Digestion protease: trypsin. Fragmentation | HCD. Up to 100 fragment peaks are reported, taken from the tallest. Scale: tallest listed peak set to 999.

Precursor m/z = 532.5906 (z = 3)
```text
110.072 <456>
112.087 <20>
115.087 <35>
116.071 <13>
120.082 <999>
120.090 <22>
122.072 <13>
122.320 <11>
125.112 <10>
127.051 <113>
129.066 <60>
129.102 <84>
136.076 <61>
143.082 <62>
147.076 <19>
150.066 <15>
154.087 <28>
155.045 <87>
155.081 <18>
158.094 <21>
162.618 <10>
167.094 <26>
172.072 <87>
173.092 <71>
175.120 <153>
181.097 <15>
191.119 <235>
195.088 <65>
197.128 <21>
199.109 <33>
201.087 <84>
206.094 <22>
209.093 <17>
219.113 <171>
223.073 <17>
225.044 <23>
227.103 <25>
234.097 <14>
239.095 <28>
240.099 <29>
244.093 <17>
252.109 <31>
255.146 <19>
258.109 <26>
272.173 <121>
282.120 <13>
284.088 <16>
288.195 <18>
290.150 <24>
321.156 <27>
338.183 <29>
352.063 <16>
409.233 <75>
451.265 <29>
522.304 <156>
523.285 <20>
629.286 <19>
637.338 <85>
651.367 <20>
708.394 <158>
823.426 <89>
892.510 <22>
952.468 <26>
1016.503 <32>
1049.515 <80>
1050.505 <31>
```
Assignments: 175.120 y1 +R | 272.173 y2 +P | 409.233 y3 +H | 651.367 y5 +KN | 708.394 y6 +G | 219.113 b2 +FA | 290.150 b3 +A | 158.094 y1-NH3 | 255.146 y2-NH3 | 191.119 a2 | 115.087 int AA-CO | 143.082 int AA | 172.072 int NG | 173.092 int AE-CO | 199.109 int EP-CO | 201.087 int AE | 209.093 int EP-H2O | 227.103 int EP | 244.093 int EN | 252.109 int NH | 110.072 H immonium | 112.087 R-NH3 immonium | 120.082 F immonium
Likeliest peptide: FAAEEPENGKNHPR, very strong
Modified residues: none | Chemical formula: C68H102N22O23 | Monoisotopic mass: 1594.7488 Da | Share of listed intensity explained: 65% | Bonds covered: 7 of 13 | Precursor neutral mass: 1594.750 Da